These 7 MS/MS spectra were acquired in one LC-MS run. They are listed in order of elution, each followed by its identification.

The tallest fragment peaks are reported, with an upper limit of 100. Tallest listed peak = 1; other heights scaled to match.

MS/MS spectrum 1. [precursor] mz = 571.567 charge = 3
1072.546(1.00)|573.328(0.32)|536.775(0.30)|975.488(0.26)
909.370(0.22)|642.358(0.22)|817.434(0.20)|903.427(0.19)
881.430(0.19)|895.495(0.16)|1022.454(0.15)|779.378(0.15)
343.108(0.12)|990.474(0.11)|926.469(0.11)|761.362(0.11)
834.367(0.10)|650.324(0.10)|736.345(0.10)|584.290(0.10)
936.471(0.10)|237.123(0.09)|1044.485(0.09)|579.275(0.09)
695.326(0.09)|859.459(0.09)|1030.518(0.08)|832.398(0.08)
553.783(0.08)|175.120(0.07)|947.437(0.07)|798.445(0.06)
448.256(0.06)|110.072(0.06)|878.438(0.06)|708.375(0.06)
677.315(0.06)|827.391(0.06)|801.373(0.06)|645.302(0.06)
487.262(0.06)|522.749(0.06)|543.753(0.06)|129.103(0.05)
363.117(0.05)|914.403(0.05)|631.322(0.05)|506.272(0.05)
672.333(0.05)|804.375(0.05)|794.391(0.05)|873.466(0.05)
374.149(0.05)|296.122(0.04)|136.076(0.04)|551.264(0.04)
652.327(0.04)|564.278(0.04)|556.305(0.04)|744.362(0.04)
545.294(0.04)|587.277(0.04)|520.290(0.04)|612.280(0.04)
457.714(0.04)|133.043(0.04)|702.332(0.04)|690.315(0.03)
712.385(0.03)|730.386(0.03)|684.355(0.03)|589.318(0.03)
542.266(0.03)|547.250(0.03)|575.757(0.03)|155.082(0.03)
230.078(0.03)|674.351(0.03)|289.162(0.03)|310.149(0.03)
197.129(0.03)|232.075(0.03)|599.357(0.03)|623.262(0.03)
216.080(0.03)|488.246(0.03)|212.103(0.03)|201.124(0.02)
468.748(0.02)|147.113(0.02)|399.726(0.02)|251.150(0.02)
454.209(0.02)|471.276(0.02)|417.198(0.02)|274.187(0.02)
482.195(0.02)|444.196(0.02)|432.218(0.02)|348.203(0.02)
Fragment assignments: 374.149 y3 +HM[+15.9949]A; 584.290 y5 +PI; 712.385 y6 +K; 990.474 y8 +YD; 575.757 y9++ +C[+57.0215]; 310.149 y3-CH4SO; 520.290 y5-CH4SO; 343.108 b3-H2O; 110.072 immonium H; 133.043 immonium C(cam); 136.076 immonium Y
Leading candidate: EAC[+57.0215]MAC[+57.0215]YDKPIHM[+15.9949]A - fairly high, 90%

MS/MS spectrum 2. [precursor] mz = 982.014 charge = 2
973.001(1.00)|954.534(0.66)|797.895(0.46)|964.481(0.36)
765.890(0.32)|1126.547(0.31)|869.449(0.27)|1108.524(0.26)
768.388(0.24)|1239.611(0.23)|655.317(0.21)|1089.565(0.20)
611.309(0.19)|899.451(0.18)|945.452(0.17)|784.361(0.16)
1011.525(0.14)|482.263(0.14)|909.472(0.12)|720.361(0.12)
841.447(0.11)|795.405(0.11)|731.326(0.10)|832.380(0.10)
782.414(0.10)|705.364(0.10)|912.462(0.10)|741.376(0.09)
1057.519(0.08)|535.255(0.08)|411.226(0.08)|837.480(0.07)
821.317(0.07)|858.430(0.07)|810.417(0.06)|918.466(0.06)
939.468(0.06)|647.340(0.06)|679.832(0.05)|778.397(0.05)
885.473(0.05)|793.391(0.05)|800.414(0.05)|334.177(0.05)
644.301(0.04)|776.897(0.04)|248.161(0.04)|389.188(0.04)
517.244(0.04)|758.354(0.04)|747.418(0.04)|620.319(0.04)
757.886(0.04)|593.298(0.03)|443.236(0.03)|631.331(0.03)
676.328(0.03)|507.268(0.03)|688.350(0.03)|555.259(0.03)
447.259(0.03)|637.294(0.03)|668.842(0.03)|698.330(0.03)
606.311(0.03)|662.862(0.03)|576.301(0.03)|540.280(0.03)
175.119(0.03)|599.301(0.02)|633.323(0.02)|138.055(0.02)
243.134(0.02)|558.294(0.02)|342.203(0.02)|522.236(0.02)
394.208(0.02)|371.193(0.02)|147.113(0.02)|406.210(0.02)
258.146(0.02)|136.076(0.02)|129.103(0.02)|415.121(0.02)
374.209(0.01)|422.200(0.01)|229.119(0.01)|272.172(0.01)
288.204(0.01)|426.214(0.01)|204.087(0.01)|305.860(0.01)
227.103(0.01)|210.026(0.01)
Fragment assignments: 147.113 y1 +K; 248.161 y2 +T; 411.226 y3 +Y; 482.263 y4 +A; 611.309 y5 +E; 837.480 y7 +LI; 443.236 b4; 540.280 b5 +P; 655.317 b6 +D; 784.361 b7 +E; 912.462 b8 +K; 1011.525 b9 +V; 1126.547 b10 +D; 1239.611 b11 +L; 620.319 b11++; 741.376 b13++ +IE; 776.897 b14++ +A; 858.430 b15++ +Y; 129.103 y1-H2O; 593.298 y5-H2O; 909.472 y16-NH3++; 426.214 b4-NH3; 637.294 b6-H2O; 1108.524 b10-H2O; 555.259 b10-NH3++; 768.388 b14-NH3++; 973.001 precursor-H2O++; 229.119 int DL; 243.134 int IE; 258.146 int EK; 342.203 int DLI; 136.076 immonium Y
Leading candidate: QTGRPDEKVDLIEAYTK - high, 99%

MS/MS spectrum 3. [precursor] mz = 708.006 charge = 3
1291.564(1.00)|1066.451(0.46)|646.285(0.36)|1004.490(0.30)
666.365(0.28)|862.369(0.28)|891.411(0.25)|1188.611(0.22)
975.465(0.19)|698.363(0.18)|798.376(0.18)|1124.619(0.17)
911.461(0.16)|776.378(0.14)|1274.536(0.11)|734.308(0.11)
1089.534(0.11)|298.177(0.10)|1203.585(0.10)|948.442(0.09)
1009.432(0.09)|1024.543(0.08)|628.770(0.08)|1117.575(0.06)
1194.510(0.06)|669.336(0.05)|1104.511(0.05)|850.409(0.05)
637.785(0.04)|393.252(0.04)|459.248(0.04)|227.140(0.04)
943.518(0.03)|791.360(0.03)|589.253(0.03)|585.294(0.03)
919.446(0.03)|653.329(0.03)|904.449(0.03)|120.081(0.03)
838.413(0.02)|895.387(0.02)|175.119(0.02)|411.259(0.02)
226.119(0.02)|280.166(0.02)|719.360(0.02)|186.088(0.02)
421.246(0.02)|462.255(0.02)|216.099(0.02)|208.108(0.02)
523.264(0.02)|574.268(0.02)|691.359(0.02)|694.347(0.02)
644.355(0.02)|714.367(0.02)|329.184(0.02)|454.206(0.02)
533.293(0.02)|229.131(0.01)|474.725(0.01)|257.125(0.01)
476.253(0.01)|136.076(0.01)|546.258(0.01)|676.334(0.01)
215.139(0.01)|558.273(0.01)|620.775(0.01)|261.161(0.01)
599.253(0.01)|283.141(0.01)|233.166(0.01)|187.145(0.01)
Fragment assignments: 175.119 y1 +R; 459.248 y3 +FH; 574.268 y4 +D; 734.308 y5 +C[+57.0215]; 862.369 y6 +Q; 1009.432 y7 +F; 1066.451 y8 +G; 1194.510 y9 +Q; 1291.564 y10 +P; 646.285 y10++; 186.088 b3 +AGG; 257.125 b4 +A; 585.294 b7 +SQI; 589.253 y9-NH3++; 1274.536 y10-NH3; 454.206 b6-H2O; 714.367 b8-H2O; 911.461 b10-NH3; 229.131 a4; 216.099 int SQ; 226.119 int PQ; 233.166 int IF-CO; 261.161 int IF; 283.141 int PQG; 329.184 int SQI; 476.253 int SQIF; 120.081 immonium F
Leading candidate: AGGASQIFVPQGFQC[+57.0215]DFHR - high, 99%

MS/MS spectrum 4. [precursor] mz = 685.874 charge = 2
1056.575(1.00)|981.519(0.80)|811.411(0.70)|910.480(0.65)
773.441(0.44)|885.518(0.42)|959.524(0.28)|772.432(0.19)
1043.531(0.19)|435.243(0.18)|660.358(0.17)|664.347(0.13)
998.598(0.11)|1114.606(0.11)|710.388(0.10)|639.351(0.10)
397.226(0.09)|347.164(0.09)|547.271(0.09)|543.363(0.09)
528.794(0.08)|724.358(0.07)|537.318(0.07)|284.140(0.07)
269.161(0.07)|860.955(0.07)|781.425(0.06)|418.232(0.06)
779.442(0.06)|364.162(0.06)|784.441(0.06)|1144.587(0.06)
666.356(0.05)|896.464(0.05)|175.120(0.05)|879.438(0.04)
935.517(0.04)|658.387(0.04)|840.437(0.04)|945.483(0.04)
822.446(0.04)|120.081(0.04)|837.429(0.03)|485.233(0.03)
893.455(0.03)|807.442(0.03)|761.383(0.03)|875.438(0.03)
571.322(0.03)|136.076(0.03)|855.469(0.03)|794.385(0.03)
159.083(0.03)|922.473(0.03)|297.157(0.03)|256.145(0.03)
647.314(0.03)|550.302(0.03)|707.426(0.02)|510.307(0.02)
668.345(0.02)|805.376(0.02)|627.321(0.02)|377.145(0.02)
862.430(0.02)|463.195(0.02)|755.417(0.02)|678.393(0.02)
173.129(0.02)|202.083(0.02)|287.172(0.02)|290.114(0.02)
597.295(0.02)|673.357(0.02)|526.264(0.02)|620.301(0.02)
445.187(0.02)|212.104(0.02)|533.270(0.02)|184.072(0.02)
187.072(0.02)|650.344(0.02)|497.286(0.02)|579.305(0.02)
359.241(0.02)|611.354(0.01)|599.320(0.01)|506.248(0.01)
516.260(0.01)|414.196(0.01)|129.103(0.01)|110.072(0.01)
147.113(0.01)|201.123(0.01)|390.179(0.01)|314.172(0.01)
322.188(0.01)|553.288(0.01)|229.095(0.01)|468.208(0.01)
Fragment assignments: 147.113 y1 +K; 418.232 y4 +AAE; 547.271 y5 +E; 660.358 y6 +L; 773.441 y7 +L; 959.524 y8 +W; 1056.575 y9 +P; 528.794 y9++; 202.083 b3 +GGS; 129.103 y1-H2O; 184.072 b3-H2O; 297.157 b4-H2O; 314.172 int LEA; 397.226 int IPW; 510.307 int IPWL; 639.351 int PWLLE; 710.388 int PWLLEA
Leading candidate: GGSIPWLLEAAEK - high, 99%
Apparently also in the isolation window: DAANLLNDALAIR, 2+, precursor 685.38. Ions: 175.120 y1; 187.072 b2; 359.241 y3; 485.233 b5; 543.363 y5; 658.387 y6; 772.432 y7; 885.518 y8; 998.598 y9

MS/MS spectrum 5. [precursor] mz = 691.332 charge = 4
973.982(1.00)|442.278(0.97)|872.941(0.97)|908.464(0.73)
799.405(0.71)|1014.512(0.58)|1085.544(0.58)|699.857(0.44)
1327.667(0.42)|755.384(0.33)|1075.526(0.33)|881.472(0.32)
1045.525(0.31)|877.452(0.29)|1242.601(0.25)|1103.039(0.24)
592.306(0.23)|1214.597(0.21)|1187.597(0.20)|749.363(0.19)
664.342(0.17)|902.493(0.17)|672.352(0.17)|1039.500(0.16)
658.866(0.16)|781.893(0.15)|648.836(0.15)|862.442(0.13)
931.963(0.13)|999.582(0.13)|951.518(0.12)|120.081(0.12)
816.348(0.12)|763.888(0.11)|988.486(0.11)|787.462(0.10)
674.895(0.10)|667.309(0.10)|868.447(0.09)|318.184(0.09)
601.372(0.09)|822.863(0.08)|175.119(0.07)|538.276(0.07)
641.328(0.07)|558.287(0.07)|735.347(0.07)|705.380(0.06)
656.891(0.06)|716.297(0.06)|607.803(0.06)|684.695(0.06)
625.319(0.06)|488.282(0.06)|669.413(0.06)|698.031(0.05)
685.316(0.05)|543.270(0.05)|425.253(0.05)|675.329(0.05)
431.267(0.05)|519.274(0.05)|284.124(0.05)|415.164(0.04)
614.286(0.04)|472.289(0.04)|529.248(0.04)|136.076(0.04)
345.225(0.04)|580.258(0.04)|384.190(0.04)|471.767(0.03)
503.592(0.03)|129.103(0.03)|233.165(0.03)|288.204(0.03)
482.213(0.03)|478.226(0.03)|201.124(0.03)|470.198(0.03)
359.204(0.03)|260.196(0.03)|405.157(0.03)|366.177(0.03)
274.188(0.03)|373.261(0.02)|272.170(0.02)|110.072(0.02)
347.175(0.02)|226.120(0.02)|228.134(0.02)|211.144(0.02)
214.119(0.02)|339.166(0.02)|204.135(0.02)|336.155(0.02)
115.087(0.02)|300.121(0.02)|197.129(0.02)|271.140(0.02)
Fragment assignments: 204.135 y2 +GK; 558.287 y6; 877.452 y8 +YR; 1014.512 y9 +H; 1085.544 y10 +A; 543.270 y10++; 1214.597 y11 +E; 607.803 y11++; 1327.667 y12 +L; 664.342 y12++; 699.857 y13++ +A; 763.888 y14++ +Q; 799.405 y15++ +A; 872.941 y16++ +F; 908.464 y17++ +A; 973.982 y18++ +M; 1039.500 y19++ +M; 214.119 b3 +AAA; 614.286 b7; 685.316 b8 +A; 816.348 b9 +M; 129.103 y1-H2O; 755.384 y14-NH3++; 384.190 b5-H2O; 667.309 b8-H2O; 115.087 a2; 226.120 int PAG; 271.140 int AQA; 284.124 int PDA; 300.121 int SPD; 415.164 int PDAM; 110.072 immonium H; 120.081 immonium F; 136.076 immonium Y
Leading candidate: AAATSPDAMMAFAQALEAHYRPAGEGK - high, 99%

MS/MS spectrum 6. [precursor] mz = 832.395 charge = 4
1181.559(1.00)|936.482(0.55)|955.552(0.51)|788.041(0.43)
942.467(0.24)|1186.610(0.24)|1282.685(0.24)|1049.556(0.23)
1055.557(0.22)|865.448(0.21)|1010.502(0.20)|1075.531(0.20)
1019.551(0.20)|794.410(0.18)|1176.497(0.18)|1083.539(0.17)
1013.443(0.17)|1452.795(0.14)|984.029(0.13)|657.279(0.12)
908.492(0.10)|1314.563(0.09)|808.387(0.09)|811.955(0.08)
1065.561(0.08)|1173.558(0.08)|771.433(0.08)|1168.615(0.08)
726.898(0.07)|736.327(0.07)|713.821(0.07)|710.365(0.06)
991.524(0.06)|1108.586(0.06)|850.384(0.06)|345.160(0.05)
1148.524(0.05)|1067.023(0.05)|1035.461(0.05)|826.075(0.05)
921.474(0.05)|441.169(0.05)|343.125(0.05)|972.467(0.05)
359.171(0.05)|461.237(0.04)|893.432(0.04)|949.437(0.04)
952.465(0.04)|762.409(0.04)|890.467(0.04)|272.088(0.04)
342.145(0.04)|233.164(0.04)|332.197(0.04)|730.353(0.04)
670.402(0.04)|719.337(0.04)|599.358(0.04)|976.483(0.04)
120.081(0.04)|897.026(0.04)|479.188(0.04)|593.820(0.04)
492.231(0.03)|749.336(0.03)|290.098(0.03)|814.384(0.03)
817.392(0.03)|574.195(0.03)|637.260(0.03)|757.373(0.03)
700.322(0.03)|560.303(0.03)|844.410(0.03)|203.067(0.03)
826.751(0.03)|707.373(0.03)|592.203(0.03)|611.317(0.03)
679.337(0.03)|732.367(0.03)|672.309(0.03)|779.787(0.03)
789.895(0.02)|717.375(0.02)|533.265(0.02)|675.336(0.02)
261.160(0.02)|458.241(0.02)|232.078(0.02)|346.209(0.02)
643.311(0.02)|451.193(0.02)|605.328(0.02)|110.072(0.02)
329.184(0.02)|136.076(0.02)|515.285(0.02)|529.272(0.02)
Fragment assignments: 346.209 y3 +QAK; 461.237 y4 +D; 560.303 y5 +V; 707.373 y6 +F; 794.410 y7 +S; 865.448 y8 +A; 936.482 y9 +A; 1049.556 y10 +L; 1186.610 y11 +H; 593.820 y11++; 675.336 y12++ +Y; 942.467 y17++; 1075.531 y19++ +EH; 1181.559 y21++ +PD; 788.041 y21+++; 203.067 b2 +SD; 290.098 b3 +S; 592.203 b6 +AC[+57.0215]A; 329.184 y3-NH3; 1168.615 y11-H2O; 1067.023 y19-NH3++; 272.088 b3-H2O; 343.125 b4-H2O; 574.195 b6-H2O; 232.078 int AC[+57.0215]; 233.164 int IF-CO; 261.160 int IF; 332.197 int AIF; 345.160 int C[+57.0215]AI; 479.188 int PDEH; 492.231 int C[+57.0215]AIF; 637.260 int PDEHSA; 110.072 immonium H; 120.081 immonium F; 136.076 immonium Y
Leading candidate: SDSAC[+57.0215]AIFIPDEHSAVNYYHLAASFVDQAK - high, 99%

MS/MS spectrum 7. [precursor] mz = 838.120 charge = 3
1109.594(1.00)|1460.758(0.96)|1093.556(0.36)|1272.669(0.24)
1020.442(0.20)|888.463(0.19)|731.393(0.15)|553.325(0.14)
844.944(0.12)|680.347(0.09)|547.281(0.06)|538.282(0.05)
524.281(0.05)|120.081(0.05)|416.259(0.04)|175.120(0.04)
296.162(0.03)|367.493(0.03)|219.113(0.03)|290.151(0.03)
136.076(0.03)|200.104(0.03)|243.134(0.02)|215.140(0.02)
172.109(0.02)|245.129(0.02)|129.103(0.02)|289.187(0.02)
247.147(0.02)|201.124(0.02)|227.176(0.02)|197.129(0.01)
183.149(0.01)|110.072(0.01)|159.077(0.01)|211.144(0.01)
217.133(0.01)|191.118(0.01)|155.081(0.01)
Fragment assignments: 175.120 y1 +R; 416.259 y3 +LQ; 553.325 y4 +H; 1109.594 y10; 1272.669 y11 +Y; 200.104 b2 +QA; 1460.758 b14; 296.162 b3-NH3; 538.282 b5-NH3; 172.109 a2; 197.129 int LT-H2O; 201.124 int IS; 215.140 int LT; 227.176 int LI; 243.134 int IE; 110.072 immonium H; 136.076 immonium Y
Leading candidate: QAIELVGDLISTYGGDLTLHLQR - fairly high, 90%

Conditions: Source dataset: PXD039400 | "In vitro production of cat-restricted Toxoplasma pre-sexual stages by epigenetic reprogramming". Species in the dataset: Homo sapiens and Toxoplasma gondii RH. Infected human fibroblasts were lysed in cell lysis buffer. Proteins were stacked on a NuPAGE gel and digested in-gel with trypsin. NanoLC-MS/MS used a 200 cm µPAC column, a 360-min gradient and a Q Exactive HF. The sample: strain: RH AP2XII-1 mAID / AP2XI-2 mAID; material: infected human foreskin fibroblast cells; genotype: AP2XII-1 and AP2XI-2 conditional double knockdown (auxin-inducible degron); treatment: indole-3-acetic acid (AP2 depletion); time: 48 h; medium: DMEM with 10% fetal bovine serum. Proteins were digested with trypsin. Mass spectrometer used: Q Exactive HF.